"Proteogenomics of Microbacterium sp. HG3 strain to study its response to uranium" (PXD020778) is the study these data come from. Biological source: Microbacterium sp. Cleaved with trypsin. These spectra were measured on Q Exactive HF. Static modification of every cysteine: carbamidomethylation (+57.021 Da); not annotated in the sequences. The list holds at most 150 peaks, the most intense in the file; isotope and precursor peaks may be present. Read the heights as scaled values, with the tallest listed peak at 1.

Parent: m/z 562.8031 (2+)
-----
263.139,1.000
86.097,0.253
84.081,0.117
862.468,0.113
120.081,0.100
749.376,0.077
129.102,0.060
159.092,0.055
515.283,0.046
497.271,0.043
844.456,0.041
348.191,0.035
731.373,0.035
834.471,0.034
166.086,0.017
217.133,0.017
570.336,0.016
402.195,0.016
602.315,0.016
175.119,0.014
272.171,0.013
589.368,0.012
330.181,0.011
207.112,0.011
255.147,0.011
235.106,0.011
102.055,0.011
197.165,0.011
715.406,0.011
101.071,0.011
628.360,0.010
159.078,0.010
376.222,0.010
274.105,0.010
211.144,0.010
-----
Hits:
#1 TGDKLSFLPF [0.99]
Chemical formula: C54H81N11O15; Monoisotopic mass: 1123.5914 Da; Precursor mass error: +0.3 ppm; Intensity explained: 89%; Cleavages seen: 8 of 9; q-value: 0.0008; Measured neutral mass: 1123.592 Da; Stretches of unproven order: T1-G2
Peak annotations: 263.14 y(2)+, 86.10 imm L/I, 84.08 imm K-NH3, 862.47 b(8)+, 120.08 imm F, 749.38 b(7)+, 515.28 b(5)+, 497.27 b(5)-H2O+, 844.46 b(8)-H2O+, 348.19 LSF internal, 731.37 b(7)-H2O+, 834.47 y(7)-NH3+, 166.09 y(1)+, 402.20 b(4)+, 602.32 b(6)+, 330.18 LSF-H2O internal, 207.11 SF-CO internal, 235.11 SF internal, 159.08 b(2)+, 376.22 y(3)+, 274.11 b(3)+, 211.14 LP internal